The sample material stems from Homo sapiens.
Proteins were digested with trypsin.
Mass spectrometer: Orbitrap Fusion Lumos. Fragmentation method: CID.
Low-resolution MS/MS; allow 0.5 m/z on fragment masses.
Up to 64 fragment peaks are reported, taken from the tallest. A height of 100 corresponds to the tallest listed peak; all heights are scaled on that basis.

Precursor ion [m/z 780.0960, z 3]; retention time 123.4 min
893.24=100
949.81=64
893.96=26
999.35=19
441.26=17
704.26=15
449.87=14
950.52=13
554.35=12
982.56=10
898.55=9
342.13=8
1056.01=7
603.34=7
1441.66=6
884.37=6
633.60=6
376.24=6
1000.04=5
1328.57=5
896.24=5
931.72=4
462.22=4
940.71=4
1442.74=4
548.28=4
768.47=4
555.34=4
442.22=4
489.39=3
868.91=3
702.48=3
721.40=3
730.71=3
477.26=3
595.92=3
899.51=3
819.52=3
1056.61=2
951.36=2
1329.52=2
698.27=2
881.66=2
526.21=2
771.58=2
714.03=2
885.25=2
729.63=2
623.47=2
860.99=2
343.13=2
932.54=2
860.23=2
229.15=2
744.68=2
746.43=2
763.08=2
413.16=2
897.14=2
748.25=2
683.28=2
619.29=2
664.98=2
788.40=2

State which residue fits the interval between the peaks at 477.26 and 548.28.
The spacing of 71.02 matches alanine (A), whose residue mass is 71.04.

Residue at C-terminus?
Lysine, written K.

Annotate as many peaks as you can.
229.15 -> b2 | 342.13 -> b3 | 376.24 -> y1 | 441.26 -> b4 | 442.22 -> b4 iso1 | 449.87 -> y11(3+) | 477.26 -> y2 | 548.28 -> y3 | 554.35 -> b5 | 555.34 -> b5 iso1 | 704.26 -> y18(3+) | 721.40 -> y12-H2O(2+) | 893.24 -> y15(2+) | 896.24 -> b17(2+) | 931.72 -> b18(2+) | 949.81 -> y16(2+) | 999.35 -> y17(2+)

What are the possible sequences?
DILVLPLDLTDTGSHEAATK[TMT6plex]
Estimated confidence: 99%
Also possible: -

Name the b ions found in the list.
b2, b3, b4, b5, b17 and b18.